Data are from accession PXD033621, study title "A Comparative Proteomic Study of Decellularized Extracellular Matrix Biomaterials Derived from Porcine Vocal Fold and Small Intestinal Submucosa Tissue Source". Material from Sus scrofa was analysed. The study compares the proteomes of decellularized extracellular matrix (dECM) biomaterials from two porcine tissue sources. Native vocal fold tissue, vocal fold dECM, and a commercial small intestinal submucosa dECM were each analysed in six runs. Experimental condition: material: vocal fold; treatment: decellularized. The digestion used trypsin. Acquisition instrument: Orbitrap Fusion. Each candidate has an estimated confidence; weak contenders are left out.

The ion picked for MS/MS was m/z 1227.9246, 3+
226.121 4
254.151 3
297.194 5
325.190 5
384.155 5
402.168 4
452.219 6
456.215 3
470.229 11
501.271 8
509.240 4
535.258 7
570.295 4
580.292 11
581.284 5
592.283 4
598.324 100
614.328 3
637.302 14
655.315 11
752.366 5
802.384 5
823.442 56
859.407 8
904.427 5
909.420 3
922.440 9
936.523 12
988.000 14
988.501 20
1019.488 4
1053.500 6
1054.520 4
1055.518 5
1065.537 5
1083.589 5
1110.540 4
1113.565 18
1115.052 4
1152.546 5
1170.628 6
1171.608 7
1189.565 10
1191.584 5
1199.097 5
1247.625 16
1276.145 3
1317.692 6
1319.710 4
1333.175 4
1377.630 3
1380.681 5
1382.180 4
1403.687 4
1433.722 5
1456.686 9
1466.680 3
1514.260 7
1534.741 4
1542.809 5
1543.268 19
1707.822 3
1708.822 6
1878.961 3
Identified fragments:
  501.271 y4
  598.324 y5
  823.442 y7
  936.523 y8
  1083.589 y9
  1170.628 y10
  1317.692 y11
  988.000 y18^2
  1113.565 y21^2
  1380.681 y27^2
  1514.260 y30^2
  402.168 b5
  655.315 b8
  752.366 b9
  922.440 b11
  1019.488 b12
  1189.565 b14
  1456.686 b17
  1707.822 b20
  384.155 b5-H2O
  637.302 b8-H2O
  904.427 b11-H2O
  226.121 internal PQ
  254.151 internal GPV
  325.190 internal AGPV
  452.219 internal PPQE
  535.258 internal PP[Oxidation]GPP[Oxidation]G
  988.501 y18^2 13C
  1708.822 b20 13C
Candidate: TGDAGPVGPP[Oxidation]GPP[Oxidation]GPP[Oxidation]GPPGPPSGGFDFSFLPQPPQEK - very low
Neutral mass: 3680.752 Da